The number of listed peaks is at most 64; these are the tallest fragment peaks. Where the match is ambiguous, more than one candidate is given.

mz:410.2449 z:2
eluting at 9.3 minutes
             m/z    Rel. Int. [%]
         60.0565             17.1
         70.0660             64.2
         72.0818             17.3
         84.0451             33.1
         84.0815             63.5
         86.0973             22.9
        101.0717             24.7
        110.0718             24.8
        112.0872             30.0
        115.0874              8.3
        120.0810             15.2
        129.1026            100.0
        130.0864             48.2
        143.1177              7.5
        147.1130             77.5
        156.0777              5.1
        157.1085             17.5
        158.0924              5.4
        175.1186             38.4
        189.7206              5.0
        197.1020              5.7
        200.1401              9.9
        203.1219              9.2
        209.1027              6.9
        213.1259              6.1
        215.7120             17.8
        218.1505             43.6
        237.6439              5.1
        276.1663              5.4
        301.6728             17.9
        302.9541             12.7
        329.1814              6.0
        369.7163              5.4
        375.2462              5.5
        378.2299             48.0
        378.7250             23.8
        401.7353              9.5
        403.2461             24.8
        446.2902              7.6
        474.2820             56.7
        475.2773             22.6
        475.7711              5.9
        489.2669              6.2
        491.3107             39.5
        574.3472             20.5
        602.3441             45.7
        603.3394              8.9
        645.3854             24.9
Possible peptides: {"RFVAQAK": "95%"}
Theoretical neutral mass: 818.4763 Da
Cleavages seen: 4 of 6
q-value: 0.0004
Taxon: Frankia alni
Annotation: {"147.11": "y1", "218.15": "y2", "403.25": "b3", "474.28": "b4", "237.64": "b4++", "602.34": "b5", "301.67": "b5++", "129.10": "y1-H2O", "130.09": "y1-NH3", "200.14": "y2-H2O", "329.18": "y3-NH3", "375.25": "a3", "446.29": "a4", "574.35": "a5", "401.74": "parent-NH3++", "72.08": "imm V", "84.05": "imm Q-NH3", "84.08": "imm K-NH3", "101.07": "imm Q", "112.09": "imm R-NH3", "120.08": "imm F"}

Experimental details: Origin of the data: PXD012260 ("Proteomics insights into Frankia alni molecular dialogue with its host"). In terms of species, the sample is from Frankia alni ACN14a. Proteomic profiling of the nitrogen-fixing actinobacterium Frankia alni ACN14a to define proteins involved in its molecular dialogue with its actinorhizal plant host. Recorded for this sample: strain: ACN14a. Proteins were subjected to digestion with trypsin. Which instrument? Q Exactive.